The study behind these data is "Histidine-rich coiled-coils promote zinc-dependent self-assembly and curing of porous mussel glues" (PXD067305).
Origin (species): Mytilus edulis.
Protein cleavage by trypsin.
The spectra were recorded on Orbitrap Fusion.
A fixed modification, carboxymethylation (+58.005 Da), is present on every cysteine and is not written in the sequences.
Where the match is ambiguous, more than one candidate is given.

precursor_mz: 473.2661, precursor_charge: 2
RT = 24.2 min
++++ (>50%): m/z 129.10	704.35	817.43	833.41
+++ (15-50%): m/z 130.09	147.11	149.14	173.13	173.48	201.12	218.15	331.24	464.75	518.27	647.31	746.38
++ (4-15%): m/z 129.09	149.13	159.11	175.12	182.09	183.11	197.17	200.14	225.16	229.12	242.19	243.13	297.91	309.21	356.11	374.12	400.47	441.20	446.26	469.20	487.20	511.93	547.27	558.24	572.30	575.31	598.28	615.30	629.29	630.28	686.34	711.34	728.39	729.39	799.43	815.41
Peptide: KLEEDLAK (firm, 99%)
Mods: none; Molecular formula: C41H72N10O15; Theoretical neutral mass: 944.5179 Da; Error: -0.2 ppm; Share of listed intensity explained: 54%; Bond coverage: 7 of 7; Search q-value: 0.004; Stretches of unproven order: none
Annotation: 129.10 = y1-H2O, 130.09 = y1-NH3, 147.11 = y1, 200.14 = y2-H2O, 201.12 = y2-NH3, 218.15 = y2, 225.16 = b2-NH3, 242.19 = b2, 331.24 = y3, 356.11 = int EED-H2O, 374.12 = int EED, 446.26 = y4, 464.75 = parent-NH3++, 487.20 = int LEED, 575.31 = y5, 598.28 = b5-NH3, 615.30 = b5, 686.34 = y6-H2O, 704.35 = y6, 728.39 = b6, 799.43 = b7, 817.43 = y7